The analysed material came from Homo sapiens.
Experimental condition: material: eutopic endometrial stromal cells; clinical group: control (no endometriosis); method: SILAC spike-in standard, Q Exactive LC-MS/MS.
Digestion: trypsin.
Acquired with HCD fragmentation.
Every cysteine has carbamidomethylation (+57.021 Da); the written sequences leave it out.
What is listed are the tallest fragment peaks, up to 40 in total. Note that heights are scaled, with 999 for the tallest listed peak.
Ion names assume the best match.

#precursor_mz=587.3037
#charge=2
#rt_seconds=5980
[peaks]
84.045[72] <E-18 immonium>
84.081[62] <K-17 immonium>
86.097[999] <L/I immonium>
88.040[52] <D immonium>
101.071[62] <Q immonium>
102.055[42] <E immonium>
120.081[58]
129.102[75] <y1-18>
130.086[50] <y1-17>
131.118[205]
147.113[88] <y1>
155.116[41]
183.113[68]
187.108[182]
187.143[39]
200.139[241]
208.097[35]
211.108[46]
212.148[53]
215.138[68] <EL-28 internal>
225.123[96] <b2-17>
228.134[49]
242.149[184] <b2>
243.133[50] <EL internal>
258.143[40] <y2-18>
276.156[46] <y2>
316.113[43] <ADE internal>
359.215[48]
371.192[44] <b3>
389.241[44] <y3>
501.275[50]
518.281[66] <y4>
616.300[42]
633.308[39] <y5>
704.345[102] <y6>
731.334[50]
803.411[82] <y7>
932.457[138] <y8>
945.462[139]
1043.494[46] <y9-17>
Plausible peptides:
1. IQEVADELQ(+0.98)K (prob. 0.99)
Chemical formula: C50H84N12O20
Calculated monoisotopic mass: 1172.5925 Da
Mass error: +0.3 ppm
Intensity explained: 66%
Species: Homo sapiens